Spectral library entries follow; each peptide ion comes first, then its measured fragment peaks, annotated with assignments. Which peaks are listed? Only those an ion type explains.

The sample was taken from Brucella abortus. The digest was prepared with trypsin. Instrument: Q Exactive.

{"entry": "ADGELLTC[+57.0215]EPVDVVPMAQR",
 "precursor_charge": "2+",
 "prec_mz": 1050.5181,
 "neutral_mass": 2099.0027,
 "peak_mz": [175.119, 187.072, 244.093, 290.081, 300.154, 302.098, 312.155, 326.172, 345.141, 355.128, 373.134, 374.212, 391.126, 415.181, 441.199, 458.223, 486.218, 581.294, 585.277, 599.296, 602.309, 682.344, 701.374, 800.452, 915.468, 1111.595, 1240.633, 1400.666, 1501.716, 1614.782],
 "i": [4, 12, 5, 3, 24, 6, 4, 3, 4, 4, 15, 4, 4, 12, 7, 6, 16, 4, 10, 5, 90, 5, 22, 22, 13, 100, 25, 35, 60, 17],
 "annotation": ["y1", "b2", "b3", "internal C[+57.0215]E", "internal GEL", "internal DGE", "internal PVD", "internal EPV", "a4", "b4-H2O", "b4", "y3", "internal TC[+57.0215]E", "internal DGEL", "internal EPVD", "a5", "b5", "b6-H2O", "y5-NH3", "b6", "y5", "b7-H2O", "y6", "y7", "y8", "y10", "y11", "y12", "y13", "y14"]}
Confidence in the match: fairly confident, 90%

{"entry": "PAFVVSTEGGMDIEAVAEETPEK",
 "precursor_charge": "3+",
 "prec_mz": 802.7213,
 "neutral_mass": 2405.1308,
 "peak_mz": [169.098, 173.091, 201.087, 316.167, 373.209, 415.236, 474.258, 514.305, 603.304, 732.345, 902.451, 945.465, 973.479, 1102.528],
 "i": [12, 11, 12, 30, 100, 47, 33, 38, 12, 20, 19, 13, 34, 20],
 "annotation": ["b2", "internal EA-CO", "internal EA", "b3", "y3", "b4", "y4", "b5", "y5", "y6", "y8", "b10", "y9", "y10"]}
Confidence in the match: confident, 99%

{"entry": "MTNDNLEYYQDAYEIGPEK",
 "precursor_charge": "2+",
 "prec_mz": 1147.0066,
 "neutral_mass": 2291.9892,
 "peak_mz": [373.207, 430.231, 462.163, 543.315, 559.186, 672.363, 835.419, 1021.477, 1312.600, 1475.664, 1604.695],
 "i": [15, 100, 14, 46, 16, 18, 17, 23, 60, 65, 43],
 "annotation": ["y3", "y4", "b4", "y5", "b5-NH3", "y6", "y7", "y9", "y11", "y12", "y13"]}
Confidence in the match: confident, 99%